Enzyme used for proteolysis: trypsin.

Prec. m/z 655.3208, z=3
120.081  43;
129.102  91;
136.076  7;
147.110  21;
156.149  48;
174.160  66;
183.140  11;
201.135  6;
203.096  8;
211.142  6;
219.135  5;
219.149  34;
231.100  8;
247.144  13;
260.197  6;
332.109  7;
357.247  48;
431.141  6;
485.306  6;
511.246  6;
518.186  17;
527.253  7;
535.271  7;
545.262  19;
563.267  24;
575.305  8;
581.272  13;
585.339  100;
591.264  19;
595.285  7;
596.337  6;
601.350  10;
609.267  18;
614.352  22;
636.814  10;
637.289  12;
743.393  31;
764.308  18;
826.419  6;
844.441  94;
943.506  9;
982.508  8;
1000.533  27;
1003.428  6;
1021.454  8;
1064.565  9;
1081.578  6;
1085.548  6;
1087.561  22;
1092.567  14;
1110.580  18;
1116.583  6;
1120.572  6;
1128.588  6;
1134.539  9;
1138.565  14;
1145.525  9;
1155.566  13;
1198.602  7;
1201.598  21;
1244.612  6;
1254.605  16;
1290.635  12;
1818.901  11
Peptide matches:
- VFSDEADLSGVTEEQPLK (99%)
Modifications: none | Chemical formula: C85H134N20O33 | Calculated monoisotopic mass: 1962.9422 Da | Precursor error: -0.8 ppm | Backbone bonds with an ion: 12 of 17 | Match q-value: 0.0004 | Neutral mass: 1962.941 Da | Residues the ladder does not order: V1-F2, S3-D7
Matched peaks: 120.081 -> imm(F); 129.102 -> y1-H2O; 147.110 -> y1; 219.149 -> a2; 247.144 -> b2; 260.197 -> y2; 332.109 -> internal-SDE; 357.247 -> y3; 431.141 -> internal-DEAD; 485.306 -> y4; 596.337 -> y5-H2O; 614.352 -> y5; 743.393 -> y6; 764.308 -> b7; 844.441 -> y7; 943.506 -> y8; 982.508 -> y9-H2O; 1000.533 -> y9; 1003.428 -> b10-H2O; 1021.454 -> b10; 1087.561 -> y10